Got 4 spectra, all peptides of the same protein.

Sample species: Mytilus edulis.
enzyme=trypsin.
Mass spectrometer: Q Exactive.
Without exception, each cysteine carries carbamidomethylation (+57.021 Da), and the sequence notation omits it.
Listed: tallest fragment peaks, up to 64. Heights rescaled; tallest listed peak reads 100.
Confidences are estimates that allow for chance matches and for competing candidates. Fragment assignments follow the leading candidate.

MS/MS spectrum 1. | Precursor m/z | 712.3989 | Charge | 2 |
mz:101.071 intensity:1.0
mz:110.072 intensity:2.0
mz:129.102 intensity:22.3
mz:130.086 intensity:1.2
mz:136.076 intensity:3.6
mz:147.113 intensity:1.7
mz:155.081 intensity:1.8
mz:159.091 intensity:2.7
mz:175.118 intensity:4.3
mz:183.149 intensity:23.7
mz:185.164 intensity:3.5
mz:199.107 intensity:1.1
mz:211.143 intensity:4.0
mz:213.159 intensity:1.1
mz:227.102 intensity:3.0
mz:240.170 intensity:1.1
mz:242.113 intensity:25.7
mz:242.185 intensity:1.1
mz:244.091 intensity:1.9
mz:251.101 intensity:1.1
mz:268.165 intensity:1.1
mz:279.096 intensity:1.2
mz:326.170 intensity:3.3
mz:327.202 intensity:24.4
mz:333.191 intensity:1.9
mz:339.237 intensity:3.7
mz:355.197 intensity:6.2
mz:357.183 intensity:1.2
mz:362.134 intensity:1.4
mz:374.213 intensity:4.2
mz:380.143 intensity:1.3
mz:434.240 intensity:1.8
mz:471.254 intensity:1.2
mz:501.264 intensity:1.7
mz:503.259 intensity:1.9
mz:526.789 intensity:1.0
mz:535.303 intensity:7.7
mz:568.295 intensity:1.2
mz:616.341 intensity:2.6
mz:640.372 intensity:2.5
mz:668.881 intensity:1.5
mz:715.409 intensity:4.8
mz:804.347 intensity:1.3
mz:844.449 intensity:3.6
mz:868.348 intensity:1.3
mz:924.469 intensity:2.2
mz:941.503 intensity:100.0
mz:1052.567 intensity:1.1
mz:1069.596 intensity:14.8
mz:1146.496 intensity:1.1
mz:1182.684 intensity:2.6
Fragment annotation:
941.503  y8+
242.113  b3+
327.202  a4+
183.149  int. PI-CO
1069.596  y9+
535.303  y9++
355.197  b4+
715.409  y6+
175.118  y1+
374.213  y3+
211.143  int. PI
339.237  int. PIK
844.449  y7+
185.164  int. VL-CO
326.170  int. PEV
227.102  int. PE
1182.684  y10+
616.341  y5+
640.372  y11++
924.469  y8-NH3+
503.259  y4+
155.081  int. GP
668.881  y12++
568.295  int. PEVLE
471.254  y8++
199.107  int. PE-CO
213.159  int. VL
242.185  int. IK
268.165  int. GPI
1052.567  y9-NH3+
101.071  Imm-Q
526.789  y9-NH3++
Putative peptide: SGPIKPEVLEAQR (near certain)

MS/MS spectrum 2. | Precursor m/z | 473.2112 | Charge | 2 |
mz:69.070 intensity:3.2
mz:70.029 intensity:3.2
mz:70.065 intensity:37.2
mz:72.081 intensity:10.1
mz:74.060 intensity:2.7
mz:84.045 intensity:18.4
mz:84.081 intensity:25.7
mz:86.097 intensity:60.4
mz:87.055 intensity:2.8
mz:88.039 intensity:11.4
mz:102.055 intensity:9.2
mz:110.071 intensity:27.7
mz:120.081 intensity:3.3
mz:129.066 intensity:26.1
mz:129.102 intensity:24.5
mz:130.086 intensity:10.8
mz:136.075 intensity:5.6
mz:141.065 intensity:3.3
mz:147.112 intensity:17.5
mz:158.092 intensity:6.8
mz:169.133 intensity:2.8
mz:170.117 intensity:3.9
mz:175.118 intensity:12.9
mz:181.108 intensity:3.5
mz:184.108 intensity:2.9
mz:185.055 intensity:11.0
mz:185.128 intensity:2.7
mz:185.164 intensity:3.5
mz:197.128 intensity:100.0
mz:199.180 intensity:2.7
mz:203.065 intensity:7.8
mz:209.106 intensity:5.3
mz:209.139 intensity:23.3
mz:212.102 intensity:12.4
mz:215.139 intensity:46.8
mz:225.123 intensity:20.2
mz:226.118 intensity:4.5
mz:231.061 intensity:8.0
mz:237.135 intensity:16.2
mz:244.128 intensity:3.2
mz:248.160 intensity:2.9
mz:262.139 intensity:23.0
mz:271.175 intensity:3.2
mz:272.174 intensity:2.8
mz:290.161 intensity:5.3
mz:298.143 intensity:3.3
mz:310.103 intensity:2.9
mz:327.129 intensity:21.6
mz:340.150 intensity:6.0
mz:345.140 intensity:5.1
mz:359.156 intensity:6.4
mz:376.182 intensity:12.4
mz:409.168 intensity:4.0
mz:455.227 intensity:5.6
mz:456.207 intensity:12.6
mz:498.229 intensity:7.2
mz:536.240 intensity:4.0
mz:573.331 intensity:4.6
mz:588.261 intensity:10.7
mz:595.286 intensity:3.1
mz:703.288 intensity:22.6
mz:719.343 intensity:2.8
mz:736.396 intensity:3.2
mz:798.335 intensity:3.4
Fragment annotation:
86.097  Imm-L/I
215.139  a2+
70.065  Imm-P
84.081  Imm-K-NH3
129.102  y1-H2O+
262.139  y2+
703.288  y6+
327.129  int. DPN
225.123  b2-H2O+
84.045  Imm-E-H2O
147.112  y1+
456.207  y4-NH3+
376.182  y3+
88.039  Imm-D
130.086  y1-NH3+
588.261  y5+
102.055  a1+
359.156  y3-NH3+
340.150  b3-H2O+
455.227  y4-H2O+
244.128  y2-H2O+
87.055  Imm-N
Putative peptide: EIDDPNDK (near certain)

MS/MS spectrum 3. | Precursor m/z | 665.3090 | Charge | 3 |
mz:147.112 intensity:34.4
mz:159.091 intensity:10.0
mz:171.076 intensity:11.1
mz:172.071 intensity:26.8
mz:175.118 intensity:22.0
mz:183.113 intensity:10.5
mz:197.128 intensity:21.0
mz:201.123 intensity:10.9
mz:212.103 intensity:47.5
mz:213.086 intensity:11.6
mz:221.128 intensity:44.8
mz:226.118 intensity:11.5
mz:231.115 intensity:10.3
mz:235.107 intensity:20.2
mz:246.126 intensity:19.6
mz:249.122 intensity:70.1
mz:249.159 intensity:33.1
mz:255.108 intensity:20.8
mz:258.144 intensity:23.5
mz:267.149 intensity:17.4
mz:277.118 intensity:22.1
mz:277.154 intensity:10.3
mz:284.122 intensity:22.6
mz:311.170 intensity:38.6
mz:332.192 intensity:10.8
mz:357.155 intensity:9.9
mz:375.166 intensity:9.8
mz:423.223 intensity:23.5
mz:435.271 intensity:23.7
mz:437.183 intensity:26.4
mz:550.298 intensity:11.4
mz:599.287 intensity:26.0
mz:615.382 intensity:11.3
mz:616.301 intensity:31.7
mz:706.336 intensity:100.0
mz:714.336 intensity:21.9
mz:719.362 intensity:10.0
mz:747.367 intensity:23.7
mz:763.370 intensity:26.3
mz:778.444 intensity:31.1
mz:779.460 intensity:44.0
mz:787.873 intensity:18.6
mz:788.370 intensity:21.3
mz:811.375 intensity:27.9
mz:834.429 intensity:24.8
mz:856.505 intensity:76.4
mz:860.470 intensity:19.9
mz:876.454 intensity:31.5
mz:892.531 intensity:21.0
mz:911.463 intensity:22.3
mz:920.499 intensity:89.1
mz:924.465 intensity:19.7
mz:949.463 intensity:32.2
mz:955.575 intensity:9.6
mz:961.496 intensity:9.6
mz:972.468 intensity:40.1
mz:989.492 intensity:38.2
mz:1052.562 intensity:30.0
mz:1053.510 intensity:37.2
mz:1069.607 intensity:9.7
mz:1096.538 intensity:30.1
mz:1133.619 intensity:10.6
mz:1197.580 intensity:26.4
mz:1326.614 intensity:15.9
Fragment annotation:
706.336  y6+
147.112  y1+
949.463  y8+
1096.538  y9+
172.071  b2+
1197.580  y10+
599.287  y10++
834.429  y7+
258.144  y2-H2O+
423.223  y3+
284.122  int. PAD
714.336  y12++
788.370  y13++ iso1
255.108  b3-H2O+
787.873  y13++
1326.614  y11+
Putative peptide: GNTFFTETFDKPADFEK (near certain)

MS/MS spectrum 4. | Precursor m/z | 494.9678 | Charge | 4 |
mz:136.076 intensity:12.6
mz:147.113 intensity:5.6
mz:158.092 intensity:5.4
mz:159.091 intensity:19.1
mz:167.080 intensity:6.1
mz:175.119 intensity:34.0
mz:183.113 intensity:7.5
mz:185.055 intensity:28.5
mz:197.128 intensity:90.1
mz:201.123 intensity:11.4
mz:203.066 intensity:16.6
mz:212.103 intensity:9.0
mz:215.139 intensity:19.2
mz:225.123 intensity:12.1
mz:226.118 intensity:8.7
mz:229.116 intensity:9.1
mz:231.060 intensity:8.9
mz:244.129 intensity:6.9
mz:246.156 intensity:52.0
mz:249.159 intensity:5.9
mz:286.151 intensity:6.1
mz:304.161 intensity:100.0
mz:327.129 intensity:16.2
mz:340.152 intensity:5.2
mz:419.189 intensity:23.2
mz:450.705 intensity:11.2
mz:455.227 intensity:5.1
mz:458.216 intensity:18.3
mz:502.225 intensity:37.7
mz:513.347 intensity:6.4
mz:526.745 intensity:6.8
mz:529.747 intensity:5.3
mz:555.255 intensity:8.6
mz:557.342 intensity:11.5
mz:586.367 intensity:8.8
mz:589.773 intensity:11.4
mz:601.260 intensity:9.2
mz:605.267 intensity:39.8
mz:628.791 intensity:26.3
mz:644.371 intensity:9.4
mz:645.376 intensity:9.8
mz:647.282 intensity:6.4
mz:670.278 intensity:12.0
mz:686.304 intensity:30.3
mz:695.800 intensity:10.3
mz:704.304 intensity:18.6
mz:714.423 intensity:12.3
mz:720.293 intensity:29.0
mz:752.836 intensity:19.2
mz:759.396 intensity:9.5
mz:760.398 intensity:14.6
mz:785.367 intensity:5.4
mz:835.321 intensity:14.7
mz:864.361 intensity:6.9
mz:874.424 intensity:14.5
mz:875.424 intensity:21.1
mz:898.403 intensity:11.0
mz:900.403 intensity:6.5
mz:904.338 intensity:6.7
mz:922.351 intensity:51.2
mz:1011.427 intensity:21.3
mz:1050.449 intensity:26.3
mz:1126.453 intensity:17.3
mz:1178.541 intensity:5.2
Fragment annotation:
304.161  y2+
922.351  y7+
605.267  y4+
502.225  y12+++
175.119  y1+
720.293  y5+
185.055  int. SD-H2O
1050.449  y8+
419.189  y3+
752.836  y12++
215.139  a2+
159.091  Imm-W
704.304  y11++
203.066  int. SD
327.129  int. DPN
835.321  y6+
225.123  b2-H2O+
589.773  y9++
201.123  int. ID-CO
695.800  y11-NH3++
229.116  int. ID
212.103  int. PN
231.060  int. DD
244.129  int. DK
904.338  y7-H2O+
647.282  y10++
286.151  y2-H2O+
158.092  y1-NH3+
1178.541  y9+
340.152  b3-H2O+
455.227  int. PNDK
Putative peptide: EIDDPNDKKSDDWDER (near certain)

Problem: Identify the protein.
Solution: CANX (MEDL_52461, A0A8S3U3S3).

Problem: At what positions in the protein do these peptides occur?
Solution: GNTFFTETFDKPADFEK (57-73), EIDDPNDK (286-293), EIDDPNDKKSDDWDER (286-301), SGPIKPEVLEAQR (514-526).

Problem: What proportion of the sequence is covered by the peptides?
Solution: Covered residues: 46/605 (8%).